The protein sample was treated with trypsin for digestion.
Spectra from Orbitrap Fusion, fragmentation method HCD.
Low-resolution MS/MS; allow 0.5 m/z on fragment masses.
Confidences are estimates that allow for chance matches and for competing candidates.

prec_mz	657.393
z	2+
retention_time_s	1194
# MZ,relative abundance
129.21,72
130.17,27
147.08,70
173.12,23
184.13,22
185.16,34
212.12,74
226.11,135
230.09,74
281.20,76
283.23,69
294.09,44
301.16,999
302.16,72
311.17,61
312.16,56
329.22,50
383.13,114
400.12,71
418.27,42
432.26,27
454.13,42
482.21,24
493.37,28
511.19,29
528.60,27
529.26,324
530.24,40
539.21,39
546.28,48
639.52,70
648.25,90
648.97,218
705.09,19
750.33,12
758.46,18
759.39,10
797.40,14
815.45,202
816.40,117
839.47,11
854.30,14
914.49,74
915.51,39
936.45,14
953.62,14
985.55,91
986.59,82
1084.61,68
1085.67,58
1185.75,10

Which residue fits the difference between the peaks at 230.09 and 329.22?
Taking the difference yields 99.13, in agreement with valine (V), residue mass 99.07.

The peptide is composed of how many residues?
Peptide length = 13 residues.

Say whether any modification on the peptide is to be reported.
No, none to report.

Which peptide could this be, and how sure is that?
QTVAVGVIKGVDK
Probability correct: 0.99

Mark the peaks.
147.08: y(1)
212.12: b(2)-H2O
230.09: b(2)
301.16: a(3)
311.17: b(3)-H2O
329.22: b(3)
383.13: b(4)-NH3
418.27: y(4)
482.21: b(5)-NH3
493.37: y(10)^2
529.26: y(5)-NH3
530.24: y(5)-NH3 M+1
539.21: b(6)-NH3
546.28: y(5)
648.25: parent-H2O^2
758.46: y(7)
759.39: y(7) M+1
797.40: y(8)-H2O
815.45: y(8)
816.40: y(8) M+1
914.49: y(9)
915.51: y(9) M+1
953.62: b(10)
985.55: y(10)
1084.61: y(11)
1085.67: y(11) M+1

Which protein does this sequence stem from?
Elongation factor 1-alpha, oocyte form (eef1ao, P17507), residues 431 to 443 (shared; other genes: 2).

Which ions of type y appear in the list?
y1, y4, y5, y7, y8, y9, y10 and y11.

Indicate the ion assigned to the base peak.
That peak, m/z 301.16, is a(3): the first 3 residues (QTV), charge 1+, minus CO.